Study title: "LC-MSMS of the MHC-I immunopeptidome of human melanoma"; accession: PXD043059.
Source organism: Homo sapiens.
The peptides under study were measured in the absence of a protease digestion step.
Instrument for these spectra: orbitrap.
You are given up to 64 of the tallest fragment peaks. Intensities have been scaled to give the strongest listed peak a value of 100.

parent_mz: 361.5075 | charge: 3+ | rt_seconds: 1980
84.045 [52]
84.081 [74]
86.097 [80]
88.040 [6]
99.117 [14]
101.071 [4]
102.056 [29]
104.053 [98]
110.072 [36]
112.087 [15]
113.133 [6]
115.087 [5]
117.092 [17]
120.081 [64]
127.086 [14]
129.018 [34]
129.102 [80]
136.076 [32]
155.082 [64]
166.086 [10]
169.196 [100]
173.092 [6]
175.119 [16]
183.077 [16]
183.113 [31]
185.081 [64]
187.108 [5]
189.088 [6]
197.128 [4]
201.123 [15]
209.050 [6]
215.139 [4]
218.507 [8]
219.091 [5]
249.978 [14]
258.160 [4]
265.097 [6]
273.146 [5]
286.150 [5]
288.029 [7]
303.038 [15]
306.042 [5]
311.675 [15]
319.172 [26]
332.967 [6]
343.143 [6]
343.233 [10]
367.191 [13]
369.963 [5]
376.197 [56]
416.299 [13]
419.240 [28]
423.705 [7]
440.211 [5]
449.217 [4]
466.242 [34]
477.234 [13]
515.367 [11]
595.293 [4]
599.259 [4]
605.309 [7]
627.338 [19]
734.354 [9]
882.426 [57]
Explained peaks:
- 104.053: immonium M
- 120.081: immonium F
- 882.426: y7
- 376.197: y6^2+
- 84.045: immonium E-H2O
- 466.242: y4
- 102.056: a1
- 319.172: y3
- 183.077: b2-H2O
- 175.119: y1
- 311.675: y5^2+
- 112.087: immonium R-NH3
- 367.191: y6-H2O^2+
- 477.234: y8^2+
- 734.354: y6-NH3
- 605.309: y5-NH3
- 173.092: a2
- 599.259: b5-H2O
- 449.217: y4-NH3
Candidates:
- EAMERFGSR [confident]
Precursor error: +2.9 ppm
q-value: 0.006
Protein match: Peptidyl-prolyl cis-trans isomerase A (PPIA, P62937)
Location: 140-148
Taxon: Homo sapiens